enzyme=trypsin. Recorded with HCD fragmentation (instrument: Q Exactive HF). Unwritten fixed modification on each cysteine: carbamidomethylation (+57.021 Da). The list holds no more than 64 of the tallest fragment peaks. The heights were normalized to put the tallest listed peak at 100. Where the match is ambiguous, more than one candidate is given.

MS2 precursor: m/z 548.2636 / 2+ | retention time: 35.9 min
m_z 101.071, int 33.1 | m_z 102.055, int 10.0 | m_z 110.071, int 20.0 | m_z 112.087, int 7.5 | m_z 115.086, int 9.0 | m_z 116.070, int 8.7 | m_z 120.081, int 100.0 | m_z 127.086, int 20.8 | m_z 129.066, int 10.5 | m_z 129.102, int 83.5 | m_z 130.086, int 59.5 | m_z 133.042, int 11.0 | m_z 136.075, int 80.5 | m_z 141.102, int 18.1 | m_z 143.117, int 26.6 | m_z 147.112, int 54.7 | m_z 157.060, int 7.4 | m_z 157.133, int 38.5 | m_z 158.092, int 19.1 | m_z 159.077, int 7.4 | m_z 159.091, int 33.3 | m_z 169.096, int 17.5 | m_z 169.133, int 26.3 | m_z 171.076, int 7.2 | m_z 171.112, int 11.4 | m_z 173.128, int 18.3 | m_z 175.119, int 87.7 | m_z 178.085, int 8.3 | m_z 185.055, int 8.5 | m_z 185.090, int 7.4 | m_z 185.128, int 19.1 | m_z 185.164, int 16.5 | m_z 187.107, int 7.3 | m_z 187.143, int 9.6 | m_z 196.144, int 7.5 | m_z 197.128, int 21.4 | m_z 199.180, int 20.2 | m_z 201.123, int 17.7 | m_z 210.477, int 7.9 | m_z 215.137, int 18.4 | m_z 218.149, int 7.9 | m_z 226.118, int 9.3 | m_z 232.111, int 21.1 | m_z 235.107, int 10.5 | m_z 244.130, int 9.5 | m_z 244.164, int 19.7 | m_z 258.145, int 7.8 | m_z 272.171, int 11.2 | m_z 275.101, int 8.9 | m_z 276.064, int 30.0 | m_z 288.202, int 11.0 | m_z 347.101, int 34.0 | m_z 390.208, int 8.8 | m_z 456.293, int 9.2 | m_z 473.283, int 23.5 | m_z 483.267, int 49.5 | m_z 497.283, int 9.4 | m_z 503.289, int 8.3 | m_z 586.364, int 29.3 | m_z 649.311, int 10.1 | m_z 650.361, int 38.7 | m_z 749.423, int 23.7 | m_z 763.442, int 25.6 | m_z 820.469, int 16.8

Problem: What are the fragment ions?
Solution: 175.119 -> y1+, 473.283 -> y5+, 586.364 -> y6+, 749.423 -> y7+, 820.469 -> y8+, 276.064 -> b2+, 347.101 -> b3+, 158.092 -> y1-NH3+, 133.042 -> a1+, 112.087 -> imm R-NH3, 136.075 -> imm Y

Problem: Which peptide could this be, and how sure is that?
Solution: CDAYLAAVGR (0.99)